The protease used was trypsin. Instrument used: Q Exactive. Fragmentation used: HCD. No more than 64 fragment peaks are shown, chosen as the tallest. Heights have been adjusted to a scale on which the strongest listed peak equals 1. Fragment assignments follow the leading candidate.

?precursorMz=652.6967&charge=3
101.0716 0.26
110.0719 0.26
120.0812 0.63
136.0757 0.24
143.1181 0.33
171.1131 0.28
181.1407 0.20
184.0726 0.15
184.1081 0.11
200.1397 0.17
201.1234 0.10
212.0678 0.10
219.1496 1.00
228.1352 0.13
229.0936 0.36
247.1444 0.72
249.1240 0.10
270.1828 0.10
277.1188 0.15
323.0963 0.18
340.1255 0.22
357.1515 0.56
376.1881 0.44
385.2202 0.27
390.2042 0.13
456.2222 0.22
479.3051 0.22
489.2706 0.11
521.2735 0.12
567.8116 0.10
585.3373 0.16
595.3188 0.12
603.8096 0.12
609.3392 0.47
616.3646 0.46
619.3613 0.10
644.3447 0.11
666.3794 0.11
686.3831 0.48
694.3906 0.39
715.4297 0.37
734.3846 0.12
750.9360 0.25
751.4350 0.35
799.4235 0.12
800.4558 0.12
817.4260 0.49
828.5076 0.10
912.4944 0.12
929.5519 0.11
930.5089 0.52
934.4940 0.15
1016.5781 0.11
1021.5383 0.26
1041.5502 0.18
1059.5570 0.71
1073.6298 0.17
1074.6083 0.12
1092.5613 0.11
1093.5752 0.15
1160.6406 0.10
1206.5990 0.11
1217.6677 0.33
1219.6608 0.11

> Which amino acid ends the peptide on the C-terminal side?
Arginine, written R.

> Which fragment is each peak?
{"y(1)": 181.1407, "y(4)": 479.3051, "y(5)": 616.3646, "y(6)": 715.4297, "y(7)": 828.5076, "y(8)": 929.5519, "y(9)": 1016.5781, "y(10)": 1073.6298, "y(11)": 1160.6406, "y(12)": 1217.6677, "y(12)++": 609.3392, "y(14)++": 694.3906, "y(15)++": 750.9360, "y(16)++": 800.4558, "b(2)": 229.0936, "b(3)": 357.1515, "b(4)": 456.2222, "b(2)-NH3": 212.0678, "b(3)-NH3": 340.1255, "internal GIG": 228.1352, "internal VLG": 270.1828, "imm(Q)": 101.0716, "imm(H)": 110.0719, "y(15)++ isotope": 751.4350}

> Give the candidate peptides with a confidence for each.
NNQVLGIGSGSTIVHAVQR(+6) (confidence 99%)

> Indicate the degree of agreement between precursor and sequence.
A theoretical m/z of 652.6954 puts the error at +2.0 ppm.

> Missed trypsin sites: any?
Count: 0.

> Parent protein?
Ribose-5-phosphate isomerase (RPIA, P49247), residues 96 to 114.

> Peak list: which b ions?
b2, b3 and b4.